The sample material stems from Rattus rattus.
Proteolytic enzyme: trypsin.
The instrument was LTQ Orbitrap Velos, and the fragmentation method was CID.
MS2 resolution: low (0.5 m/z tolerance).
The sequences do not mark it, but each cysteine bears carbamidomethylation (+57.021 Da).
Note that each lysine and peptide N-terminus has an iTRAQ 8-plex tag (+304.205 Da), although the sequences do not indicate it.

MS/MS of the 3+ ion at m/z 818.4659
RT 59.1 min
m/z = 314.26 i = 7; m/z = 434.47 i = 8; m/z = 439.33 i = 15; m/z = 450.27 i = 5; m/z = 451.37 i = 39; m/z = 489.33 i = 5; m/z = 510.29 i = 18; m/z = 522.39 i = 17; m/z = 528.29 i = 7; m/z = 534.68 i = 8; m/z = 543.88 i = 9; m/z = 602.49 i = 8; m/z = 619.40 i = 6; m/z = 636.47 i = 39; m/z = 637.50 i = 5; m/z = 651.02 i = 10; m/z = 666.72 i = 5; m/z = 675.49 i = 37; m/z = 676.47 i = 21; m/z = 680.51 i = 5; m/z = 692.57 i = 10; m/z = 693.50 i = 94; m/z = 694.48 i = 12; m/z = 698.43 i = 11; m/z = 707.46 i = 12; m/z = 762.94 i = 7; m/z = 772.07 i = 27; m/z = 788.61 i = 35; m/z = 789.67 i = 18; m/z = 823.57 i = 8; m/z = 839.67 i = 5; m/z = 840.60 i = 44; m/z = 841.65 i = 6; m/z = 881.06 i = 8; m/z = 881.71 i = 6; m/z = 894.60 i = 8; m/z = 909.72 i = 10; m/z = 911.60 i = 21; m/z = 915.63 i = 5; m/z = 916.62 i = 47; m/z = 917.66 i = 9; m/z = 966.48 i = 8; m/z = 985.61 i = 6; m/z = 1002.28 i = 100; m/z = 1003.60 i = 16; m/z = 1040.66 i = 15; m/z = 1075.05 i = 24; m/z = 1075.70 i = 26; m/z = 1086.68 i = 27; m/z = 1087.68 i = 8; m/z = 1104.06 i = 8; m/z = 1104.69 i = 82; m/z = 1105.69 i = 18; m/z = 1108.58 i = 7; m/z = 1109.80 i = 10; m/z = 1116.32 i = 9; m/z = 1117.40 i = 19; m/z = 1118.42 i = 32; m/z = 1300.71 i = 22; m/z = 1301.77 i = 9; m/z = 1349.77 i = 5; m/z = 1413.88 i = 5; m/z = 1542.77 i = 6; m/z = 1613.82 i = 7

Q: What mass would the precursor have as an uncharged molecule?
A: 2452.376 Da, the result of (m/z minus 1.00728) times 3.

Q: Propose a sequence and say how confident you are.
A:
1. EQLLQSTPVLEAFGNAK (prob. 99%)

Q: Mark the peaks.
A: 451.37 [y1]; 522.39 [y2]; 636.47 [y3]; 693.50 [y4]; 840.60 [y5]; 911.60 [y6]; 1040.66 [y7]; 1349.77 [y10]; 788.61 [b4]; 916.62 [b5]; 1003.60 [b6]; 1104.69 [b7]; 1300.71 [b9]; 651.02 [b9(2+)]; 1413.88 [b10]; 707.46 [b10(2+)]; 772.07 [b11(2+)]; 909.72 [b14(2+)]; 966.48 [b15(2+)]; 1002.28 [b16(2+)]; 619.40 [y3-NH3]; 823.57 [y5-NH3]; 894.60 [y6-NH3]; 985.61 [b6-H2O]; 1086.68 [b7-H2O]; 698.43 [b10-H2O(2+)]; 762.94 [b11-H2O(2+)]; 675.49 [b3 or y10(2+)]; 637.50 [y3 M+1]; 694.48 [y4 M+1]; 789.67 [b4 M+1]; 841.65 [y5 M+1]; 917.66 [b5 M+1]; 1105.69 [b7 M+1]; 1301.77 [b9 M+1]

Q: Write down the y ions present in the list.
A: y1, y2, y3, y4, y5, y6, y7 and y10.